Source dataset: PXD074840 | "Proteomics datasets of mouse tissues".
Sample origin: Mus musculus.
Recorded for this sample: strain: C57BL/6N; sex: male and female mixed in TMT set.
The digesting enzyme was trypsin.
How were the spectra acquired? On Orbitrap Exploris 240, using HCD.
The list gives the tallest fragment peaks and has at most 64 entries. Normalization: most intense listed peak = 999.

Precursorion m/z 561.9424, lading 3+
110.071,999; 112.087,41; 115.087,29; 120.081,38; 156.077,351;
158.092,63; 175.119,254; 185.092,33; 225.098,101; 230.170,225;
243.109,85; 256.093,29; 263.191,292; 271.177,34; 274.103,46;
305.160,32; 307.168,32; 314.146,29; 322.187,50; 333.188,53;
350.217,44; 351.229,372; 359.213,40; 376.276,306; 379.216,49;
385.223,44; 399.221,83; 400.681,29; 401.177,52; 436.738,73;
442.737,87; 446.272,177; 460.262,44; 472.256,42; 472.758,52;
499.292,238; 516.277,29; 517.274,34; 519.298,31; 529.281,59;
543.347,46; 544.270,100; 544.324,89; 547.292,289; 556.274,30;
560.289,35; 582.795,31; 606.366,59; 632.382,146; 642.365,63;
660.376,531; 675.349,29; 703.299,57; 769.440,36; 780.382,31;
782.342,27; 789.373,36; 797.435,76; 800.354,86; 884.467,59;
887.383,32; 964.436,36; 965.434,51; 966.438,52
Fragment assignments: H immonium (110.071), y1 (156.077), internal-SP (185.092), y2-H2O (225.098), whole tag (230.170), y2 (243.109), y3 (314.146), b1 (359.213), b5^2 (399.221), y8^2 (400.681), y4 (401.177), b6^2 (442.737), b2 (460.262), a3 (519.298), b3-H2O (529.281), b3 (547.292), b9-H2O^2 (582.795), a4 (632.382), b4-H2O (642.365), b4 (660.376), y7 (703.299), a5 (769.440), y8-H2O (782.342), b5 (797.435), y8 (800.354), b6 (884.467), y9 (887.383)
Possible peptides:
#1 (tmt)-ETSLHSPSNTSASH (0.99)
Mods: a TMT 6/10/11-plex tag on the N-terminus | Chemical formula: C66[13C]4H111N20[15N]O27 | Calculated mass: 1682.8063 Da | Precursor mass error: -0.5 ppm | Explained intensity: 55% | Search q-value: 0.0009 | Species: Mus musculus | Neutral mass: 1682.805 Da | Specificity: one end was not made by the enzyme | Residues the ladder does not order: S8-T10